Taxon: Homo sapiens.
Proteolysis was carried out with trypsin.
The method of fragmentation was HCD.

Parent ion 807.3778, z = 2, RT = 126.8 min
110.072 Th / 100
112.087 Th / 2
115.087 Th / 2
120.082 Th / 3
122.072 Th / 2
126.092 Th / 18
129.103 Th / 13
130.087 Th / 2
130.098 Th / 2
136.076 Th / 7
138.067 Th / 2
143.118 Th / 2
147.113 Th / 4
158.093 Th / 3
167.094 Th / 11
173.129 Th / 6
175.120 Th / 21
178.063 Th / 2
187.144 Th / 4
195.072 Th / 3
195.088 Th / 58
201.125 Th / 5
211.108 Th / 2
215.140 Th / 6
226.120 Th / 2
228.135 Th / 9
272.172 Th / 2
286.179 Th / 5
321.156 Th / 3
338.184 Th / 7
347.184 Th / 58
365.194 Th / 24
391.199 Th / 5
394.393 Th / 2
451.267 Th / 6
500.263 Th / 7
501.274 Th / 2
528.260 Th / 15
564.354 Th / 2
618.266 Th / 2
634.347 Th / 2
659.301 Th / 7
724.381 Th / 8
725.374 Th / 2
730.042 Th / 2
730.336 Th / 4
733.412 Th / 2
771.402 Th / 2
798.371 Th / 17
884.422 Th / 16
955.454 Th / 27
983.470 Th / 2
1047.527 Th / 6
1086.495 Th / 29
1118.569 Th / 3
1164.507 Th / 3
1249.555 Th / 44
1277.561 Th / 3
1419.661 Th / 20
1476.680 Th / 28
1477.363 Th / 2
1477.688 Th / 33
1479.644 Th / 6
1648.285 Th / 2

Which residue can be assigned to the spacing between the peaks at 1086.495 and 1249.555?
The separation is 163.060, consistent with tyrosine (Y) at residue mass 163.063.

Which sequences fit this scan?
1. HGK(+42.01)YMAC(+57.02)C(+57.02)LLYR (prob. 0.99)

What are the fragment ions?
110.072 -> imm. H | 195.088 -> b2 | 347.184 -> b3-H2O | 1249.555 -> y9 | 1477.688 -> y11 isotope | 1086.495 -> y8 | 1476.680 -> y11 | 955.454 -> y7 | 365.194 -> b3 | 175.120 -> y1 | 1419.661 -> y10 | 126.092 -> imm. K(ac)-NH3 | 798.371 -> precursor-H2O(2+) | 884.422 -> y6 | 528.260 -> b4 | 167.094 -> a2 | 228.135 -> int(GK(+42.01)) | 724.381 -> y5 | 136.076 -> imm. Y | 338.184 -> y2 | 659.301 -> b5 | 500.263 -> a4 | 451.267 -> y3 | 391.199 -> int(GK(+42.01)Y) | 730.336 -> b6 | 321.156 -> y2-NH3 | 158.093 -> y1-NH3 | 564.354 -> y4 | 112.087 -> imm. R-NH3 | 143.118 -> imm. K(ac)

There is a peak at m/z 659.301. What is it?
mz=659.301; ion=b5; description=the first 5 residues (HGKYM), charge 1+

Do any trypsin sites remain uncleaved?
Missed cleavages: none.

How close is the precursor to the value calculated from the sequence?
The computed m/z is 807.3729; the error is therefore +6.1 ppm.